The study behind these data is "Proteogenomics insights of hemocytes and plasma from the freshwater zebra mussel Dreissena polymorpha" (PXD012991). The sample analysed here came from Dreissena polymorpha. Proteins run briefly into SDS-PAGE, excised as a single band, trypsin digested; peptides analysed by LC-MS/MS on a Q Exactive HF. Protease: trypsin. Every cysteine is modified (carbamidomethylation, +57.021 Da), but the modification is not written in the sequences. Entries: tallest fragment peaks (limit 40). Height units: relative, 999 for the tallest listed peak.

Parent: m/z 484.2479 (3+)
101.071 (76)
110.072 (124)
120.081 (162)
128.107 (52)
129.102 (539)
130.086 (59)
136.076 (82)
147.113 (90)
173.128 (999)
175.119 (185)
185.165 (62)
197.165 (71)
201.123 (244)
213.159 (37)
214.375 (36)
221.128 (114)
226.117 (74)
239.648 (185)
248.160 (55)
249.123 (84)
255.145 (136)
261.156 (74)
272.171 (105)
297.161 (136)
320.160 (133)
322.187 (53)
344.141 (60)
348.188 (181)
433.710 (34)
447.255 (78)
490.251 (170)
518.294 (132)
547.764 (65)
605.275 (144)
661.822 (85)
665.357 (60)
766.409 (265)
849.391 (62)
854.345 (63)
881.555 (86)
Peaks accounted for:
  175.119 y1
  239.648 y3++
  297.161 y4++
  433.710 y7++
  490.251 y8++
  547.764 y9++
  605.275 y10++
  661.822 y11++
  849.391 y7-NH3
  120.081 imm. F
Sequence: KIDDISADDFRR
Probability correct: 0.99
Mods: none
Chemical formula: C61H99N19O22
Monoisotopic mass: 1449.7212 Da
Precursor mass error: +0.5 ppm
Matched intensity: 23%
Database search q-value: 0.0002
Probably co-isolated: TVTFAVSNK (2+), giving y1 147.113, b2 201.123, y2 261.156, y3 348.188, y4 447.255, y5 518.294, y6 665.357, y7 766.409